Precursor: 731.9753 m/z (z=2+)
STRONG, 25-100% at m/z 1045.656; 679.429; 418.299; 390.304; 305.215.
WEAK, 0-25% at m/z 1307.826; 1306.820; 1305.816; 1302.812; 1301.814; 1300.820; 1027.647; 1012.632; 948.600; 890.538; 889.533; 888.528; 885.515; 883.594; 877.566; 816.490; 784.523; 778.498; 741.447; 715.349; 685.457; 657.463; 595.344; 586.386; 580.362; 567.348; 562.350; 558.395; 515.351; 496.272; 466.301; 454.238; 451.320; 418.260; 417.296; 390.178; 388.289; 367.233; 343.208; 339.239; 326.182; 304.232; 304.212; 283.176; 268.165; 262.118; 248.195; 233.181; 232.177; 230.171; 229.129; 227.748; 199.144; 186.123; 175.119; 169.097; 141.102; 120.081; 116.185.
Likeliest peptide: (tmtpro)-IPAVVVEK(tmtpro) (0.99)
Elemental formula: C56[13C]14H121N11[15N]4O17 | Calculated monoisotopic mass: 1461.9416 Da | Precursor mass error: -3.8 ppm | Intensity explained: 76% | Observed mass: 1461.936 Da
Assigned peaks: internal PA-CO 141.10; internal PA 169.10; internal VV 199.14; internal PAV 268.17; cleaved tag 305.22; internal PAVV 367.23; a1 390.30; b1 418.30; y1 451.32; internal PAVVV 466.30; b2 515.35; a3 558.40; y2-H2O 562.35; y2 580.36; b3 586.39; internal PAVVVE 595.34; a4 657.46; y3 679.43; b4 685.46; y4 778.50; b5 784.52; y5 877.57; b6 883.59; y6 948.60; b7 1012.63; y7-H2O 1027.65; y7 1045.66

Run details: Sampled organism(s): Homo sapiens. Sample details: material: cells. Protease: trypsin. The fragments were produced by HCD.